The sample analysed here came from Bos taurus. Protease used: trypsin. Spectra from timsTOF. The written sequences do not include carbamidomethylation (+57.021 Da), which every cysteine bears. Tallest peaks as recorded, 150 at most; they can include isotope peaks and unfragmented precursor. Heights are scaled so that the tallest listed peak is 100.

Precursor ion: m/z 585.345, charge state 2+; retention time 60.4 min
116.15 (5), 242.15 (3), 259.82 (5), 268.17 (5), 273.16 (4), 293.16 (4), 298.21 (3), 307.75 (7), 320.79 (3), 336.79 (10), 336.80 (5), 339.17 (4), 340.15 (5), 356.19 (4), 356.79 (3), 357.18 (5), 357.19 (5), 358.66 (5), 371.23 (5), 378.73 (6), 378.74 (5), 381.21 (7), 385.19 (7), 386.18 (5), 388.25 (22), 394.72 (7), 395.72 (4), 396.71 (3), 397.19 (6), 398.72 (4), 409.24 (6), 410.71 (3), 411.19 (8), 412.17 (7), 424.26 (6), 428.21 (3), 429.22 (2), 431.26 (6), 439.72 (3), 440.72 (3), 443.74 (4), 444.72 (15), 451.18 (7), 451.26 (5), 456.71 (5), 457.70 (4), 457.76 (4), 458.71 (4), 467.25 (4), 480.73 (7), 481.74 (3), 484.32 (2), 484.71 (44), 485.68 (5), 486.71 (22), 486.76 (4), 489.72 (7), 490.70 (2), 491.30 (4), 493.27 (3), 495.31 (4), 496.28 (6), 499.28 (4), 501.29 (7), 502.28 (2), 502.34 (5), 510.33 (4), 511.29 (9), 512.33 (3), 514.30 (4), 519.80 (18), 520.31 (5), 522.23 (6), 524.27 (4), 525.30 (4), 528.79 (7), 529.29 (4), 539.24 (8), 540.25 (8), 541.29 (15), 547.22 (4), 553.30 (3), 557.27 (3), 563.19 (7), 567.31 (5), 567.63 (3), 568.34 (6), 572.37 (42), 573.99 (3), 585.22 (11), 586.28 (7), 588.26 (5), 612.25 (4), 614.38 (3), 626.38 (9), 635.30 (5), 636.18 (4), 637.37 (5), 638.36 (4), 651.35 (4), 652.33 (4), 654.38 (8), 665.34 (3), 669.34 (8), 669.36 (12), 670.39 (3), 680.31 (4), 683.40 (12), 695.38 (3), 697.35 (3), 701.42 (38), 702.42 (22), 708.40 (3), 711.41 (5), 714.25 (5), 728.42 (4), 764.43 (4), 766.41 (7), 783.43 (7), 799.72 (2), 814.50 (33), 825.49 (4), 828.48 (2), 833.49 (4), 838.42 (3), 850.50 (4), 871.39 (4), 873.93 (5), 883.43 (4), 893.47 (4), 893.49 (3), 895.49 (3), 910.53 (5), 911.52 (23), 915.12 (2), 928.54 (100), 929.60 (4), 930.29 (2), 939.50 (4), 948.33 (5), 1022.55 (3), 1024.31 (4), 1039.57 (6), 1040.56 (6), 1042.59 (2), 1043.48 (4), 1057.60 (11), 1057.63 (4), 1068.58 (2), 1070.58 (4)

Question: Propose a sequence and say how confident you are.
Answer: IQNLEALLQK [near certain, 99%]

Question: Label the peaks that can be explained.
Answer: b2 = 242.15, b3 = 356.19, int. NLE = 357.18, y3-NH3 = 371.23, y3 = 388.25, int. NLEA = 428.21, y9-H2O^2 = 519.80, y5 = 572.37, b6-H2O = 651.35, b6-NH3 = 652.33, b6 = 669.36, y6-H2O = 683.40, y6 = 701.42, y6 M+1 = 702.42, b7-H2O = 764.43, y7 = 814.50, y8-H2O = 910.53, y8-NH3 = 911.52, y8 = 928.54, y9-NH3 = 1039.57

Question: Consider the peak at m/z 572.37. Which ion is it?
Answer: m/z 572.37: y5, the last 5 residues (ALLQK), charge 1+.